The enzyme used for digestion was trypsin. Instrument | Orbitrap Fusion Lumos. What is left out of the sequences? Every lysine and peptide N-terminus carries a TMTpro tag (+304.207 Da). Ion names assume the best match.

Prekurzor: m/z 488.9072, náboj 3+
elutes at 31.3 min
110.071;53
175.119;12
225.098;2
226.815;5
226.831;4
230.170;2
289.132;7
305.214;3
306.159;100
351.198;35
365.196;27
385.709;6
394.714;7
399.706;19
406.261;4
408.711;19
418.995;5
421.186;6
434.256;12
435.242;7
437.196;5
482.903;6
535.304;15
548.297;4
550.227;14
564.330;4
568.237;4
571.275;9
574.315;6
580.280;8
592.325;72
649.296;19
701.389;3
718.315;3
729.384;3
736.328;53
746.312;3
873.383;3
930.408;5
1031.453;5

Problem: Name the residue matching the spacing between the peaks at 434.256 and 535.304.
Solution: The gap amounts to 101.048; the matching residue is threonine (T) at residue mass 101.048.

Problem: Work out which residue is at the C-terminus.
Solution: Arginine (R).

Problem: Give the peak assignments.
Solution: 110.071 (Imm-H), 175.119 (y1), 225.098 (int. HS), 289.132 (y2-NH3), 305.214 (cleaved tag), 306.159 (y2), 365.196 (b4++), 399.706 (b5-H2O++), 406.261 (a1), 408.711 (b5++), 421.186 (y3), 434.256 (b1), 437.196 (y7++), 482.903 (p-H2O+++), 535.304 (b2), 550.227 (y4), 564.330 (a3), 571.275 (b8-H2O++), 574.315 (b3-H2O), 580.280 (b8++), 592.325 (b3), 649.296 (y5), 701.389 (a4), 718.315 (y6-H2O), 729.384 (b4), 736.328 (y6), 873.383 (y7), 930.408 (y8), 1031.453 (y9)

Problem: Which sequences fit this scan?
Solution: ETGHSVEDMR
Reliability: 0.99

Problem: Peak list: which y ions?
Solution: y1, y2, y3, y4, y5, y6, y7, y8 and y9.

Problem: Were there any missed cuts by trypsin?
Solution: Zero missed sites.